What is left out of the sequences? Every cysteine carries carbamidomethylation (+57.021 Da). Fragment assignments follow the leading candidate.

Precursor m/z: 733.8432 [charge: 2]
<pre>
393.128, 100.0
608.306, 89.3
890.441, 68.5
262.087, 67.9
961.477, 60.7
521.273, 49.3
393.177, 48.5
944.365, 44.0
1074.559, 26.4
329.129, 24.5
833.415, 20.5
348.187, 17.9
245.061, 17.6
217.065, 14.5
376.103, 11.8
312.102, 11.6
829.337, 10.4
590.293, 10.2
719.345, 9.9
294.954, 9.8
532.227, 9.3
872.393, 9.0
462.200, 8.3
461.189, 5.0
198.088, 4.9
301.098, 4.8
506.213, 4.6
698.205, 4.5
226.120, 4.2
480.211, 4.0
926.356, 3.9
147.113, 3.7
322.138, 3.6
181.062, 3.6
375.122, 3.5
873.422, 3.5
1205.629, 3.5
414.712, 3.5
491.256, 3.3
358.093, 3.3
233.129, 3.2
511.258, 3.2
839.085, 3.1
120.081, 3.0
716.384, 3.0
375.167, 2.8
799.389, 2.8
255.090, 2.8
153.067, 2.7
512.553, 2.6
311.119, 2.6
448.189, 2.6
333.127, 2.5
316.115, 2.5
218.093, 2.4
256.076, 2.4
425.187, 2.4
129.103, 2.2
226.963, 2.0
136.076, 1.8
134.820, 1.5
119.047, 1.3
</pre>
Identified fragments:
y1	147.113
y4	348.187
y5	511.258
y6	608.306
y8	833.415
y9	890.441
y10	961.477
y11	1074.559
b2	262.087
b3	393.128
b4	506.213
y1-H2O	129.103
y6-H2O	590.293
y7-NH3	719.345
y9-NH3	873.422
b2-CH4SO	198.088
b2-NH3	245.061
b3-CH4SO	329.129
b3-H2O	375.122
b3-NH3	376.103
int PQ	226.120
int PYGG	375.167
int PYGGS	462.200
imm Y	136.076
Sequence: M[+15.9949]NMLAGPQPYGGSK
Estimated confidence: 0.99
Alternatives: nothing close
Calculated mass: 1465.6694 Da
Mass error: +1.7 ppm
Intensity explained: 66%
Bonds covered: 9 of 13
Taxon: Homo sapiens
Residues whose order the peaks leave open: M1-N2, P7-Q8, G11-S13

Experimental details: The sample under study is from Homo sapiens. Digestion protease: trypsin. How were the ions fragmented? By HCD.